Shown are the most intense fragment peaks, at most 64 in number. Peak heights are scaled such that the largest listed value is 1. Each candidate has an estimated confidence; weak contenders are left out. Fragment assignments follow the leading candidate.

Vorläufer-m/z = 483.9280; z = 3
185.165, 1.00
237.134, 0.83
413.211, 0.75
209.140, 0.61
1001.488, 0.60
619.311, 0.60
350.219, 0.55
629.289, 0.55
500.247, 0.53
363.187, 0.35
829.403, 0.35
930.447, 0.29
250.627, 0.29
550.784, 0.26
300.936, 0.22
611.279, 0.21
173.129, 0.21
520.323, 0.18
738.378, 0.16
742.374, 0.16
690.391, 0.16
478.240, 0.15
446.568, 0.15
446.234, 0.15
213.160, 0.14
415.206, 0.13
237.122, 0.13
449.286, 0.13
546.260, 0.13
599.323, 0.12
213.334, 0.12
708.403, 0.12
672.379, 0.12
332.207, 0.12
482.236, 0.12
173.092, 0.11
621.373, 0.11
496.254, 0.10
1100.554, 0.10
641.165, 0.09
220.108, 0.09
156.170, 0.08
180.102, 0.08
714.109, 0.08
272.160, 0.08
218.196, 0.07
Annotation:
* 173.092 = y3-H2O++
* 185.165 = a2
* 209.140 = VH-CO internal
* 213.160 = b2
* 237.134 = VH internal
* 250.627 = y4++
* 272.160 = VAT internal
* 332.207 = b3-H2O
* 350.219 = b3
* 363.187 = y3
* 413.211 = y11+++
* 415.206 = y7++
* 446.234 = y12+++
* 446.568 = y12+++ isotope
* 449.286 = b4
* 482.236 = y4-H2O
* 500.247 = y4
* 520.323 = b5
* 550.784 = y10++
* 611.279 = y5-H2O
* 619.311 = y11++
* 621.373 = b6
* 629.289 = y5
* 690.391 = b7-H2O
* 708.403 = b7
* 742.374 = y6
* 829.403 = y7
* 930.447 = y8
* 1001.488 = y9
* 1100.554 = y10
Candidate: LVHVATSLEHSEK
P(correct): 99%
Modified residues: none; Formula: C63H104N18O21; Monoisotopic mass: 1448.7623 Da; Precursor error: -0.1 ppm; Backbone bonds with an ion: 10 of 12; Neutral mass: 1448.762 Da; Peptide ends: one end was not made by the enzyme; Residues the ladder does not order: S11-K13

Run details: The sample was digested using trypsin. Data were collected with HCD fragmentation on Q Exactive HF.